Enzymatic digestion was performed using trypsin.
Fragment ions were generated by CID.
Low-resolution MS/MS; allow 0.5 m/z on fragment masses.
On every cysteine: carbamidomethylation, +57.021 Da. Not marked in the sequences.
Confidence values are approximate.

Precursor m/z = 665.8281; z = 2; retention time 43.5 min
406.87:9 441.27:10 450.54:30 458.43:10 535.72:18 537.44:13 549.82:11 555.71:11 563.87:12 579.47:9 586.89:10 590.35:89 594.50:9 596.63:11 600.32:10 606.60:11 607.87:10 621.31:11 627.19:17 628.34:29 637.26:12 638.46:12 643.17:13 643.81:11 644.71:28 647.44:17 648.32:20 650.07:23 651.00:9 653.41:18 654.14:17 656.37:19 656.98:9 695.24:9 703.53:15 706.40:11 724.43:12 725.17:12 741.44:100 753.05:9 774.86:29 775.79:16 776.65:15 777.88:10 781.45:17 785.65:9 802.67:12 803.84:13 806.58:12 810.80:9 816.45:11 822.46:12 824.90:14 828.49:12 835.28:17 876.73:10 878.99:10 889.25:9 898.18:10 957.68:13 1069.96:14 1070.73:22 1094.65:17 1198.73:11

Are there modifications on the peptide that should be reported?
Negative.

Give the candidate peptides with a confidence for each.
EGAEQIISEIQN (very high, 99%)

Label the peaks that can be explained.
{"590.35": "y5", "628.34": "b6", "656.98": "prec-H2O++", "703.53": "y6", "724.43": "b7-NH3", "741.44": "b7", "816.45": "y7", "828.49": "b8", "957.68": "b9", "1070.73": "b10", "1198.73": "b11"}